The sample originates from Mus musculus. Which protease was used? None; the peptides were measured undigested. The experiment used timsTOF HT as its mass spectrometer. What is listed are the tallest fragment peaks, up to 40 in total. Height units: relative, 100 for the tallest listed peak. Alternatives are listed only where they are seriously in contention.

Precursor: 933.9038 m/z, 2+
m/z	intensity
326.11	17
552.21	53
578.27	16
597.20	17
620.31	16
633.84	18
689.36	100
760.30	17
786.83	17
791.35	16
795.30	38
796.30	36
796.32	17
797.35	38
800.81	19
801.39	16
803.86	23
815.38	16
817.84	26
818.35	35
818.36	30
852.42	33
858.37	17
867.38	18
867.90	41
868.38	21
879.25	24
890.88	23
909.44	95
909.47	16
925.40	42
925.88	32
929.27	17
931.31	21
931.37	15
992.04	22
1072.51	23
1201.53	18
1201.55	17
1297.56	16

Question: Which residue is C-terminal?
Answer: Aspartate (D)

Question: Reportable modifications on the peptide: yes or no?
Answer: No, nothing to report.

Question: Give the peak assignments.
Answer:
689.36  y6
852.42  y7 +Y
909.44  y8 +G
1072.51  y9 +Y
1201.55  y10 +E
797.35  y13 2+ +YDN
552.21  b4
795.30  b6 +NE
817.84  b13 2+
867.38  b14 2+ +V
1297.56  y11-H2O
858.37  b14-H2O 2+
925.40  p-NH3 2+
818.35  b13 2+ isotope

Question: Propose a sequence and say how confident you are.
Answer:
#1 SWYDNEYGYSNRVVD	0.99

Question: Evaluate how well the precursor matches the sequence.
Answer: Since the calculated m/z is 933.9001, the error works out to +4.0 ppm.

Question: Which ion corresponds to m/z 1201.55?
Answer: The m/z 1201.55 peak is y10, meaning the last 10 residues (EYGYSNRVVD), charge 1+.

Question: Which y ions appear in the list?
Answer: y6, y7, y8, y9, y10 and y13.